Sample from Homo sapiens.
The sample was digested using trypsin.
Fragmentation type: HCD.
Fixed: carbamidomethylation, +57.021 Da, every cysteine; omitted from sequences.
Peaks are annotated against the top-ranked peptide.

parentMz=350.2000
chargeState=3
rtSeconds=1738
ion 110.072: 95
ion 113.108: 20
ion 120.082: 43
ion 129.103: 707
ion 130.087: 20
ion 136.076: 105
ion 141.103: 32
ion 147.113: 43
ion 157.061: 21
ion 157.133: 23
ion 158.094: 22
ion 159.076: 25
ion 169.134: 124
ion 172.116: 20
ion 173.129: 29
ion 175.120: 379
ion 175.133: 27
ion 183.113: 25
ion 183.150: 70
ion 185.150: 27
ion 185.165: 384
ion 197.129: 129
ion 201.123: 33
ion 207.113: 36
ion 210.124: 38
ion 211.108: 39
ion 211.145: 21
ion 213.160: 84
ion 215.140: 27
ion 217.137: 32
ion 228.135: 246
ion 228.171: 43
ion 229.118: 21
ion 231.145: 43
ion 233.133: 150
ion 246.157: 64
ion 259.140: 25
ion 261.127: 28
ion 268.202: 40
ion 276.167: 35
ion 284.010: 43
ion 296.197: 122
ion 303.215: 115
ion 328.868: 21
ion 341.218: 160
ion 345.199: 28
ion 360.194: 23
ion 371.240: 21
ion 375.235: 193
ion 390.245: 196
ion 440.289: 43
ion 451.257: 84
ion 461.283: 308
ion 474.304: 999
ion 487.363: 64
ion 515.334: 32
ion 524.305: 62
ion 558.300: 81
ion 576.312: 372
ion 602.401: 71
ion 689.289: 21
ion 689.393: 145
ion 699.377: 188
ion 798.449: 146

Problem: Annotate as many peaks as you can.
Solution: y1-NH3 at 158.094, y1 at 175.120, b2-CH4SO at 197.129, y4 2+ at 231.145, a2 at 233.133, b2 at 261.127, b3-CH4SO at 296.197, y2 at 303.215, precursor-CH4SO 3+ at 328.868, y6 2+ at 345.199, b3 at 360.194, y3 at 390.245, y4 at 461.283, b5-CH4SO at 524.305, y5-H2O at 558.300, y5 at 576.312, y6 at 689.393

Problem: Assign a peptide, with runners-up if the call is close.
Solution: M[Oxidation]LVIDASKR
Reliability: very strong